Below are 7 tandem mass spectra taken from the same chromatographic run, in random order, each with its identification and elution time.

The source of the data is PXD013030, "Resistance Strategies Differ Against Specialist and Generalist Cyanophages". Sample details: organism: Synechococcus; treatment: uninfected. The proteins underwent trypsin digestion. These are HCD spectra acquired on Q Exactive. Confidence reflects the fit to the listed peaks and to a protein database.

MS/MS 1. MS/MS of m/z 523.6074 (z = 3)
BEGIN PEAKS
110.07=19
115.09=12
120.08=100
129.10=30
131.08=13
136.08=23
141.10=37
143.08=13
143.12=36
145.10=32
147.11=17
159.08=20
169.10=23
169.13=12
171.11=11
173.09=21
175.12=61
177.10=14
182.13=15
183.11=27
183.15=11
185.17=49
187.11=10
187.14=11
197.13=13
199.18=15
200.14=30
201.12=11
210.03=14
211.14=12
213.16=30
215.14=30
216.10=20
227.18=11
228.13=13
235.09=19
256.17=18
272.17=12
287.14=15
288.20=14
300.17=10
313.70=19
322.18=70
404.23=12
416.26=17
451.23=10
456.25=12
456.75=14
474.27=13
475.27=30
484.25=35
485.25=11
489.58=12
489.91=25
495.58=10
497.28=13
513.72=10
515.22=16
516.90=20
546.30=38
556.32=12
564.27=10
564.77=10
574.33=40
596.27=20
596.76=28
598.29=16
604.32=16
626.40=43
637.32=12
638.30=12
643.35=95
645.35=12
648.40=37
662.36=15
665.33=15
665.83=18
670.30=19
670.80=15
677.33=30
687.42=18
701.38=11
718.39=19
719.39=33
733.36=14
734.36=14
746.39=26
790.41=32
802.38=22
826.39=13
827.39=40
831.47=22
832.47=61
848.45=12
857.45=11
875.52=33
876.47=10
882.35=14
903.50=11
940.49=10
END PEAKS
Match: AGVGVDNVDVPAATQR
ID confidence: confident, 99%
Explained peaks: 175.12: y1 | 200.14: a3 | 228.13: b3 | 322.18: y6++ | 404.23: y3 | 475.27: y4 | 546.30: y5 | 596.27: b7-NH3 | 643.35: y6 | 827.39: b9 | 857.45: y8
Elution time: 109.2 minutes

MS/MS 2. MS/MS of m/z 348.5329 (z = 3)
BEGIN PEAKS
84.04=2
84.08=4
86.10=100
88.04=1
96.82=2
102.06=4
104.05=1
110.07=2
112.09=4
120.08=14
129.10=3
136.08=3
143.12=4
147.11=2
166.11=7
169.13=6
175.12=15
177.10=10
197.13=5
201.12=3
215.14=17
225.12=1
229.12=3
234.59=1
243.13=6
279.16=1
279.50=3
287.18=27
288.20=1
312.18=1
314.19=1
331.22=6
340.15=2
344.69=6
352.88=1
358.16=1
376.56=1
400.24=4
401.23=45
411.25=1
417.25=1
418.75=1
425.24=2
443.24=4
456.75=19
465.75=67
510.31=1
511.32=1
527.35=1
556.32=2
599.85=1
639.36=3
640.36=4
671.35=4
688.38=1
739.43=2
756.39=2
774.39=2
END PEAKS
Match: IELDLERR
ID confidence: confident, 99%
Explained peaks: 84.04: Imm-E-H2O | 86.10: Imm-L/I | 88.04: Imm-D | 102.06: Imm-E | 112.09: Imm-R-NH3 | 166.11: y2++ | 175.12: y1 | 201.12: int LD-CO | 215.14: a2 | 225.12: b2-H2O | 229.12: int LD | 243.13: b2 | 287.18: y4++ | 314.19: y2-NH3 | 331.22: y2 | 340.15: int ELD-H2O | 344.69: y5++ | 358.16: int ELD | 401.23: y6++ | 443.24: y3-NH3 | 456.75: y7-H2O++ | 465.75: y7++ | 556.32: y4-NH3 | 671.35: y5-NH3 | 688.38: y5
Elution time: 98.8 minutes

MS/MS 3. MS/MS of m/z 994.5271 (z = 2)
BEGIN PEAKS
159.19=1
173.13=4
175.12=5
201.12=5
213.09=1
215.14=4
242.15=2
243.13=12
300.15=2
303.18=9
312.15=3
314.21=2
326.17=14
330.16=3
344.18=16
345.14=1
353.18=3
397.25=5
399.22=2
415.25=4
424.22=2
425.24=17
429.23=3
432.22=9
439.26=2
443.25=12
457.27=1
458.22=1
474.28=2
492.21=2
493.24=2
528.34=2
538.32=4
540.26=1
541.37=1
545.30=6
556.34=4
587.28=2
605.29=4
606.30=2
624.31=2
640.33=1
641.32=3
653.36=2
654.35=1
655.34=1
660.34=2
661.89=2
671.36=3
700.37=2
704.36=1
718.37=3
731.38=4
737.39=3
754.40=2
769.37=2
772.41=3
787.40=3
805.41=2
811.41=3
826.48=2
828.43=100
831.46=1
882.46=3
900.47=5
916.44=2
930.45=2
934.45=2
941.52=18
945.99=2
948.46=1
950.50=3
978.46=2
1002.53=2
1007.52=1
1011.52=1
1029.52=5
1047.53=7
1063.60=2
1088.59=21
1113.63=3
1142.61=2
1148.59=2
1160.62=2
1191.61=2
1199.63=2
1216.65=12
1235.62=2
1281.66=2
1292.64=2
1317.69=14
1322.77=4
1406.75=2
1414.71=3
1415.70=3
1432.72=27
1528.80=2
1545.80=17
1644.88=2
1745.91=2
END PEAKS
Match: LETVIDTQFIPWLEQR
ID confidence: confident, 99%
Explained peaks: 173.13: int TV-CO | 175.12: y1 | 201.12: int TV | 215.14: a2 | 243.13: b2 | 303.18: y2 | 312.15: int ETV-H2O | 314.21: int TVI | 326.17: b3-H2O | 330.16: int ETV | 344.18: b3 | 345.14: int DTQ | 415.25: a4 | 425.24: b4-H2O | 429.23: int TVID | 432.22: y3 | 443.25: b4 | 458.22: int IDTQ | 492.21: int DTQF | 528.34: a5 | 538.32: b5-H2O | 545.30: y4 | 556.34: b5 | 653.36: b6-H2O | 671.36: b6 | 731.38: y5 | 754.40: b7-H2O | 772.41: b7 | 811.41: y6-NH3 | 828.43: y6 | 882.46: b8-H2O | 900.47: b8 | 941.52: y7 | 1029.52: b9-H2O | 1047.53: b9 | 1088.59: y8 | 1142.61: b10-H2O | 1160.62: b10 | 1199.63: y9-NH3 | 1216.65: y9 | 1317.69: y10 | 1414.71: y11-H2O | 1415.70: y11-NH3 | 1432.72: y11 | 1545.80: y12 | 1644.88: y13 | 1745.91: y14
Elution time: 226.6 minutes

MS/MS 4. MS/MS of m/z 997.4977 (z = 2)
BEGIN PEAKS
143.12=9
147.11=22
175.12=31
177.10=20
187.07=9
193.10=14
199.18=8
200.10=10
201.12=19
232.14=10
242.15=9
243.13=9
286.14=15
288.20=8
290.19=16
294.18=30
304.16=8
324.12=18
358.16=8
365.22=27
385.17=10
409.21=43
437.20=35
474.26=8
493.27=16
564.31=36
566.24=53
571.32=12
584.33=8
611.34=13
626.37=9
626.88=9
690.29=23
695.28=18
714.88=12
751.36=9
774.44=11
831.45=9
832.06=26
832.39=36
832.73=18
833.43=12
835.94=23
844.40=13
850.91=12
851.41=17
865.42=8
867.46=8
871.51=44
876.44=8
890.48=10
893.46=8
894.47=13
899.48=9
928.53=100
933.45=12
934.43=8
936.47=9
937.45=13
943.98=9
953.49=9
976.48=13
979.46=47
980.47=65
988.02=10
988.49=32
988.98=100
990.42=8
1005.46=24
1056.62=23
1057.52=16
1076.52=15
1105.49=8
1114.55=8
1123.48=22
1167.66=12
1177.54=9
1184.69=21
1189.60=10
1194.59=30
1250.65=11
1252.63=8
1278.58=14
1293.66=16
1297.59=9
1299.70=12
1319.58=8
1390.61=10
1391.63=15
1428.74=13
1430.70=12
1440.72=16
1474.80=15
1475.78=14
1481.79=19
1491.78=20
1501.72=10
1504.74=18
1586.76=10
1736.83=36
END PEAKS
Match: [-17.0265]-QPDLEEDQKGPPIAQAFK
ID confidence: confident, 99%
Explained peaks: 147.11: y1 | 200.10: int AQ | 243.13: int LE | 294.18: y2 | 324.12: b3 | 358.16: int DLE | 365.22: y3 | 409.21: a4 | 437.20: b4 | 493.27: y4 | 564.31: y5 | 566.24: b5 | 584.33: y11-NH3++ | 695.28: b6 | 714.88: y13++ | 751.36: b14++ | 774.44: y7 | 835.94: y15++ | 850.91: b16++ | 851.41: b16++ isotope | 871.51: y8 | 893.46: y16++ | 928.53: y9 | 933.45: y17-NH3++ | 988.49: precursor-H2O++ | 988.98: precursor-NH3++ | 1056.62: y10 | 1105.49: b10-H2O | 1123.48: b10 | 1167.66: y11-NH3 | 1184.69: y11 | 1299.70: y12 | 1428.74: y13 | 1430.70: b13 | 1501.72: b14
Elution time: 157.1 minutes

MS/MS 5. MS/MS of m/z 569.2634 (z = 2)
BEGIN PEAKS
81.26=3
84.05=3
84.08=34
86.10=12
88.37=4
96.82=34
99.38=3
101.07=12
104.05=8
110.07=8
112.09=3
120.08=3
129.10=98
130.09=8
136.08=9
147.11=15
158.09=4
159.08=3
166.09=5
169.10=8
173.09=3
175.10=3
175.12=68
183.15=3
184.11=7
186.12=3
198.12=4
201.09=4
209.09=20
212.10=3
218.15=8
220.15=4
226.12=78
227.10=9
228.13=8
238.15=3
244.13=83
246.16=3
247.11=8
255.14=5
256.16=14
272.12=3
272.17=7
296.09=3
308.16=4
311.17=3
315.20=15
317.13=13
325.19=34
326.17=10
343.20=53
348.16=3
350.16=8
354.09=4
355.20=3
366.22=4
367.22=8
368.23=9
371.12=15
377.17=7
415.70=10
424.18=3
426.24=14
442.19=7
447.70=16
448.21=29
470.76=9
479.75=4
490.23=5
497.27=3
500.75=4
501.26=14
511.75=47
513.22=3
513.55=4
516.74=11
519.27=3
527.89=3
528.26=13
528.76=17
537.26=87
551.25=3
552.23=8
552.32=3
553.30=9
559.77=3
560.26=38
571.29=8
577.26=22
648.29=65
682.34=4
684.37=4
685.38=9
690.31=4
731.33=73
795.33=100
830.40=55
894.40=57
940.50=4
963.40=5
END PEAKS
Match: DKVM[+15.9949]AEASDR
ID confidence: confident, 99%
Explained peaks: 84.05: Imm-E-H2O | 84.08: Imm-K-NH3 | 104.05: Imm-M | 112.09: Imm-R-NH3 | 158.09: y1-NH3 | 159.08: int AS | 173.09: int AE-CO | 175.12: y1 | 201.09: int AE | 226.12: b2-H2O | 227.10: b2-NH3 | 244.13: b2 | 247.11: int VM[+15.9949] | 272.12: int AEA | 315.20: a3 | 325.19: b3-H2O | 326.17: b3-NH3 | 343.20: b3 | 377.17: y3 | 415.70: y8-CH4SO++ | 426.24: b4-CH4SO | 447.70: y8++ | 448.21: y4 | 490.23: b4 | 497.27: b5-CH4SO | 511.75: y9++ | 537.26: precursor-CH4SO++ | 560.26: precursor-H2O++ | 577.26: y5 | 648.29: y6 | 690.31: b6 | 731.33: y7-CH4SO | 795.33: y7 | 830.40: y8-CH4SO | 894.40: y8 | 963.40: b9
Elution time: 43.3 minutes

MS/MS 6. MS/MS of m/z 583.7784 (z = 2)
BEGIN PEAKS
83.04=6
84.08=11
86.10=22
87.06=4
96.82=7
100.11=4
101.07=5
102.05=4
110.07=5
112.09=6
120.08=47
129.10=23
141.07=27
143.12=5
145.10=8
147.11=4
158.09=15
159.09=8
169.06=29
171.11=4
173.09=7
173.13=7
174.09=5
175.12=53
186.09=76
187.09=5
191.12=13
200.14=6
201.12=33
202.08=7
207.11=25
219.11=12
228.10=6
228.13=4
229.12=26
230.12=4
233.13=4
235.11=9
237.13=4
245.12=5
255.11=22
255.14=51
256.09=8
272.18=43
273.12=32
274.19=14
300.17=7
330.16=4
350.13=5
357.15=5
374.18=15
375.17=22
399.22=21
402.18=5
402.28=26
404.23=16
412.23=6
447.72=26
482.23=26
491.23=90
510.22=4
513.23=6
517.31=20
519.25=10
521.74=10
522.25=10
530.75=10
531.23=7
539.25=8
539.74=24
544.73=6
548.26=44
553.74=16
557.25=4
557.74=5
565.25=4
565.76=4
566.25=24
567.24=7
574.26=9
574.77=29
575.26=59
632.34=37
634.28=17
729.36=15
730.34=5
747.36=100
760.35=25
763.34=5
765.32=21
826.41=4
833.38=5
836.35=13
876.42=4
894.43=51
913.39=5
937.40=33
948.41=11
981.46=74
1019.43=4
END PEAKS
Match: ANSFDDDKVR
ID confidence: probable, 90%
Explained peaks: 84.08: Imm-K-NH3 | 87.06: Imm-N | 112.09: Imm-R-NH3 | 120.08: Imm-F | 158.09: a2 | 169.06: b2-NH3 | 174.09: int NS-CO | 175.12: y1 | 186.09: b2 | 187.09: b2 isotope | 202.08: int NS | 207.11: int SF-CO | 235.11: int SF | 245.12: a3 | 255.11: b3-H2O | 256.09: b3-NH3 | 273.12: b3 | 274.19: y2 | 350.13: int SFD | 374.18: y6++ | 402.18: b4-H2O | 402.28: y3 | 447.72: y7++ | 482.23: y8-H2O++ | 491.23: y8++ | 517.31: y4 | 539.74: y9-NH3++ | 548.26: y9++ | 574.77: precursor-H2O++ | 575.26: precursor-NH3++ | 632.34: y5 | 729.36: y6-H2O | 730.34: y6-NH3 | 747.36: y6 | 876.42: y7-H2O | 894.43: y7 | 981.46: y8
Elution time: 52.0 minutes

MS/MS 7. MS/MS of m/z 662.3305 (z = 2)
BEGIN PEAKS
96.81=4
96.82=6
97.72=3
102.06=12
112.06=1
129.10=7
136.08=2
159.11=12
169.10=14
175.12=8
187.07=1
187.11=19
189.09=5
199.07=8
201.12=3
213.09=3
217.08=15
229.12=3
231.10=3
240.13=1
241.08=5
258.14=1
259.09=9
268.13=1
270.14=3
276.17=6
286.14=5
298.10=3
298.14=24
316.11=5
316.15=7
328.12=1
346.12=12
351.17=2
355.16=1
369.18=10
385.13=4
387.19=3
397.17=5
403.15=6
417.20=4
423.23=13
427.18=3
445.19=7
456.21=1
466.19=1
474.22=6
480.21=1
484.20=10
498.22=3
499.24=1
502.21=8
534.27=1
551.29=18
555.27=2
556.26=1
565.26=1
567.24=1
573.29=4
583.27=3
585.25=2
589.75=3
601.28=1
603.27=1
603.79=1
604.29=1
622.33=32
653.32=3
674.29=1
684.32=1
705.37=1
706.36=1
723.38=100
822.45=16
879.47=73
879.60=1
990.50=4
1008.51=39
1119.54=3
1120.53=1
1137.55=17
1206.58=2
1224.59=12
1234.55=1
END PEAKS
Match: VSEEGVTAQFTR
ID confidence: confident, 99%
Explained peaks: 102.06: Imm-E | 159.11: a2 | 169.10: b2-H2O | 175.12: y1 | 187.07: int EG | 187.11: b2 | 189.09: int SE-CO | 199.07: int SE-H2O | 201.12: int VT | 217.08: int SE | 231.10: int EE-CO | 240.13: int GVT-H2O | 241.08: int EE-H2O | 258.14: int GVT | 259.09: int EE | 268.13: int EGV-H2O | 276.17: y2 | 286.14: int EGV | 298.10: int EEG-H2O | 298.14: b3-H2O | 316.11: int EEG | 316.15: b3 | 328.12: int SEE-H2O | 346.12: int SEE | 387.19: int EGVT | 403.15: int SEEG | 417.20: a4 | 423.23: y3 | 427.18: b4-H2O | 445.19: b4 | 474.22: a5 | 484.20: b5-H2O | 502.21: b5 | 534.27: y4-NH3 | 551.29: y4 | 573.29: a6 | 583.27: b6-H2O | 601.28: b6 | 603.79: y11-H2O++ | 604.29: y11-H2O++ isotope | 622.33: y5 | 653.32: precursor-H2O++ | 684.32: b7-H2O | 705.37: y6-H2O | 706.36: y6-NH3 | 723.38: y6 | 822.45: y7 | 879.47: y8 | 990.50: y9-H2O | 1008.51: y9 | 1119.54: y10-H2O | 1120.53: y10-NH3 | 1137.55: y10 | 1206.58: y11-H2O | 1224.59: y11
Elution time: 107.3 minutes